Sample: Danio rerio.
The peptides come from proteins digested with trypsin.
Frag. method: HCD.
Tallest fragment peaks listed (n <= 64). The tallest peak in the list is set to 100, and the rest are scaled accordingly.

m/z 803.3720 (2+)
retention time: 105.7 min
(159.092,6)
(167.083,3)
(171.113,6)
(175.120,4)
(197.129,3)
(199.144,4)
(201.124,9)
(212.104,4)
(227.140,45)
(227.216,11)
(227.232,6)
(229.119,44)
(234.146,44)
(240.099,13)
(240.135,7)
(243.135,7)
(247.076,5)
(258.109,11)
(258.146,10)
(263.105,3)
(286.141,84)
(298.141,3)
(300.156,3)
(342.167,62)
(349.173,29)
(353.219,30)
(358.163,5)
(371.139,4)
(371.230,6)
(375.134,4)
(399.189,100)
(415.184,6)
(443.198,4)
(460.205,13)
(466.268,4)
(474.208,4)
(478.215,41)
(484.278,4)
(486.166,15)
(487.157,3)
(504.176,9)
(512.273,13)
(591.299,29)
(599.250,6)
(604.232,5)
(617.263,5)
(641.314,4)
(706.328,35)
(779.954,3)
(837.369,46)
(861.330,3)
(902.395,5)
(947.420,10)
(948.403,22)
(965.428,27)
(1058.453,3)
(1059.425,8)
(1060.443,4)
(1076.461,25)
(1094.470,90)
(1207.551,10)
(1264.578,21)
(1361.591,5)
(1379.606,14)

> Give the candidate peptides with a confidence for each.
[+42.0106]-ALDGIEQMDIEDSK
Match probability: 99%

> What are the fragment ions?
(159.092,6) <unassigned>
(167.083,3) <unassigned>
(171.113,6) <GI internal>
(175.120,4) <unassigned>
(197.129,3) <unassigned>
(199.144,4) <a2>
(201.124,9) <LD-28 internal>
(212.104,4) <unassigned>
(227.140,45) <b2>
(227.216,11) <unassigned>
(227.232,6) <unassigned>
(229.119,44) <LD internal>
(234.146,44) <y2>
(240.099,13) <EQ-18 internal>
(240.135,7) <unassigned>
(243.135,7) <IE internal>
(247.076,5) <MD internal>
(258.109,11) <EQ internal>
(258.146,10) <unassigned>
(263.105,3) <unassigned>
(286.141,84) <LDG internal>
(298.141,3) <unassigned>
(300.156,3) <GIE internal>
(342.167,62) <b3>
(349.173,29) <y3>
(353.219,30) <unassigned>
(358.163,5) <DIE internal>
(371.139,4) <unassigned>
(371.230,6) <unassigned>
(375.134,4) <QMD internal>
(399.189,100) <b4>
(415.184,6) <DGIE internal>
(443.198,4) <unassigned>
(460.205,13) <y4-18>
(466.268,4) <unassigned>
(474.208,4) <y8-18(2+)>
(478.215,41) <y4>
(484.278,4) <a5>
(486.166,15) <unassigned>
(487.157,3) <unassigned>
(504.176,9) <EQMD internal>
(512.273,13) <b5>
(591.299,29) <y5>
(599.250,6) <unassigned>
(604.232,5) <unassigned>
(617.263,5) <unassigned>
(641.314,4) <b6>
(706.328,35) <y6>
(779.954,3) <unassigned>
(837.369,46) <y7>
(861.330,3) <unassigned>
(902.395,5) <unassigned>
(947.420,10) <y8-18>
(948.403,22) <y8-17>
(965.428,27) <y8>
(1058.453,3) <unassigned>
(1059.425,8) <unassigned>
(1060.443,4) <unassigned>
(1076.461,25) <y9-18>
(1094.470,90) <y9>
(1207.551,10) <y10>
(1264.578,21) <y11>
(1361.591,5) <y12-18>
(1379.606,14) <y12>

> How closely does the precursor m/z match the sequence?
Error +3.4 ppm vs. calculated m/z 803.3693.

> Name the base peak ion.
m/z 399.189 is labelled b4, which refers to the first 4 residues (ALDG), charge 1+.